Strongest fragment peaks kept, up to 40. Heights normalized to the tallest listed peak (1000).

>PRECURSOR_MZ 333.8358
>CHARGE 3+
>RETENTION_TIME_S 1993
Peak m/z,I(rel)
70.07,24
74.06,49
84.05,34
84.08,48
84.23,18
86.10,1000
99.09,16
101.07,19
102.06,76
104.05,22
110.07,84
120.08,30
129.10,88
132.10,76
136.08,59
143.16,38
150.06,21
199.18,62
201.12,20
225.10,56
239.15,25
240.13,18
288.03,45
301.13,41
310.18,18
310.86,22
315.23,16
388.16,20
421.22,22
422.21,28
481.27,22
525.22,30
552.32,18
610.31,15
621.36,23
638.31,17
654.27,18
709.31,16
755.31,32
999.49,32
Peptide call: ISHYHETL
Est. probability: 0.80
Neutral mass: 998.486 Da
Marked peaks: imm L/I at 86.10, imm H at 110.07, imm E at 102.06, y1 at 132.10, imm Y at 136.08, int SH at 225.10, imm T at 74.06, int HY at 301.13, imm E-18 at 84.05, precursor at 999.49, int SHYH at 525.22, int SHY at 388.16, b2 at 201.12, b5 at 638.31, a5 at 610.31

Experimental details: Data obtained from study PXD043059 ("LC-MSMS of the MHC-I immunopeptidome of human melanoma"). The sample derives from Homo sapiens. Tissue or cell lysis in CHAPS buffer, MHC I immunoprecipitation with W6/32 antibody beads, acid elution, C18 stage-tip peptide isolation; nanoLC-MS/MS on Orbitrap (Q Exactive HF / HF-X), positive mode, data-dependent acquisition. Sample details: extract: MHC class I immunoprecipitated peptides. Peptides analyzed as is, no protease digest.